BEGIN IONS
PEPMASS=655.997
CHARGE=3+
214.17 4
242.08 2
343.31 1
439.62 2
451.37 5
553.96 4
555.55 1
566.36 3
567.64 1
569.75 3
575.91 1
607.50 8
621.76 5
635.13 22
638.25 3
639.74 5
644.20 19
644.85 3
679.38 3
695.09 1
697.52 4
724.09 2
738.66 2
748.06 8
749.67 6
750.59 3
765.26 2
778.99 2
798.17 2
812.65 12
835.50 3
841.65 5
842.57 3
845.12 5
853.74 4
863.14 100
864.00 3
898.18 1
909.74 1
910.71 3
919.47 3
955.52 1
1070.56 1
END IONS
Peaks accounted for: y3 451.37; y4 566.36; y5 679.38; y9^2+ 553.96; y12^2+ 697.52; y13^2+ 748.06; y14^2+ 812.65; y15^2+ 863.14; y16^2+ 919.47; b2 242.08; b12^2+ 644.20; y16-H2O^2+ 910.71; b12-H2O^2+ 635.13; a2 214.17
Call: [Carbamidomethyl]-ALTETDGDIDKAIDYLR - 85% / something unlisted - 15%
Modified residues: carbamidomethylation on the N-terminus; Bonds covered: 9 of 16; Protein match: Elongation factor Ts (tsf, A6QGF7); Organism: Staphylococcus aureus; Observed mass: 1964.969 Da

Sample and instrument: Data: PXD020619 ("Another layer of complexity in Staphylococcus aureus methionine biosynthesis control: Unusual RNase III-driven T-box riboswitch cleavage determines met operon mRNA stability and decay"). Source species: Staphylococcus aureus subsp. aureus str. Newman. Digestion: trypsin. Fragment masses are of low resolution, good to about 0.5 m/z.